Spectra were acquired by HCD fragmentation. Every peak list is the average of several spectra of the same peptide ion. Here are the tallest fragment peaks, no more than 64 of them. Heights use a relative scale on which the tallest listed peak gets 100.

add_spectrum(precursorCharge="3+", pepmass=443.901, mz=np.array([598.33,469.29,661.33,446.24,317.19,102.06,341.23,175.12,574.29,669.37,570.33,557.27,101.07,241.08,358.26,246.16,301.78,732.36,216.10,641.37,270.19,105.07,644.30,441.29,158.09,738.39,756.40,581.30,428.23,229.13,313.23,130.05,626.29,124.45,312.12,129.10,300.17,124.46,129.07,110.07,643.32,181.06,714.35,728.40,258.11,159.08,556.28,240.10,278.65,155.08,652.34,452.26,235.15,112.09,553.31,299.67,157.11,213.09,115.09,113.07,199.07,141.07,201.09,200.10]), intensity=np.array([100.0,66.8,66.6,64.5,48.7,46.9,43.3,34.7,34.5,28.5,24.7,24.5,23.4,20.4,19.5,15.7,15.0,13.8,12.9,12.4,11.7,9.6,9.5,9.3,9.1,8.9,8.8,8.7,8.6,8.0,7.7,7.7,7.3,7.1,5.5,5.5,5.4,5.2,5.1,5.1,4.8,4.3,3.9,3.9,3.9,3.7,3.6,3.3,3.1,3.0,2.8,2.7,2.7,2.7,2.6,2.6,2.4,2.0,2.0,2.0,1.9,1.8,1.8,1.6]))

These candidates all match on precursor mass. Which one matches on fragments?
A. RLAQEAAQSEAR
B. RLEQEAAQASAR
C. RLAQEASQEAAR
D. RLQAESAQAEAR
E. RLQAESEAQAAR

The answer is C, RLAQEASQEAAR. The b and y ion matches total 11 for A, 3 for B, 15 for C, 11 for D and 9 for E.

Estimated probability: 0.99
Peak assignments: y1 (175.12); y2 (246.16); y3 (317.19); y4 (446.24); y5 (574.29); y6 (661.33); y7 (732.36); b2 (270.19); b3 (341.23); b4 (469.29); b4^2+ (235.15); b5 (598.33); b5^2+ (299.67); b6 (669.37); b7 (756.40); y1-H2O (157.11); y1-NH3 (158.09); y2-NH3 (229.13); y3-NH3 (300.17); y4-H2O (428.23); y5-H2O (556.28); y5-NH3 (557.27); y5-H2O^2+ (278.65); y6-H2O (643.32); y6-NH3 (644.30); y7-H2O (714.35); b4-NH3 (452.26); b5-NH3 (581.30); b6-NH3 (652.34); b7-H2O (738.39); a3 (313.23); a4 (441.29); a5 (570.33); a6 (641.37); a7 (728.40); internal AS-H2O (141.07); internal AS (159.08); internal AQ (200.10); internal EA (201.09); internal SQ (216.10); internal QE-H2O (240.10); internal QE (258.11); imm(Q) (101.07); imm(E) (102.06); imm(R-NH3) (112.09)